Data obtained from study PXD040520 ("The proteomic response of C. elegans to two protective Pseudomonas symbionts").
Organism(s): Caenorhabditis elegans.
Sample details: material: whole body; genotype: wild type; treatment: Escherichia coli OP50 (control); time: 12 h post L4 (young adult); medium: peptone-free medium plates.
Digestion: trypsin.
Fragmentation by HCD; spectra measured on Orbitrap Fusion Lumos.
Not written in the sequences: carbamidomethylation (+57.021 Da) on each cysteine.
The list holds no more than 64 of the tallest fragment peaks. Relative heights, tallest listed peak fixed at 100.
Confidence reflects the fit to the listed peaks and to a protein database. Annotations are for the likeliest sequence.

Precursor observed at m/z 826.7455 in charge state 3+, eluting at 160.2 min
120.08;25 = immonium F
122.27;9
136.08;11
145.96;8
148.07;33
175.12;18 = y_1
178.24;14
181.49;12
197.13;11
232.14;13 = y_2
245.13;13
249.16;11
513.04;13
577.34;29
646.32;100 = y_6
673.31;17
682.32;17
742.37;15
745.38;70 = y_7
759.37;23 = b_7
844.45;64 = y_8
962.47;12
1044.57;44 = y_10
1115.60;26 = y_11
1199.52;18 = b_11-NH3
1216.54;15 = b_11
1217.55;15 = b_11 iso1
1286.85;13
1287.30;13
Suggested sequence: QAADM(+15.99)ILLDDNFASIVVGVEEGR (90%)
Modified residues: oxidation on M5; Formula: C106H172N28O38S; Calculated mass: 2477.2108 Da; Intensity explained: 63%; Cleavages seen: 9 of 22; Organism: Caenorhabditis elegans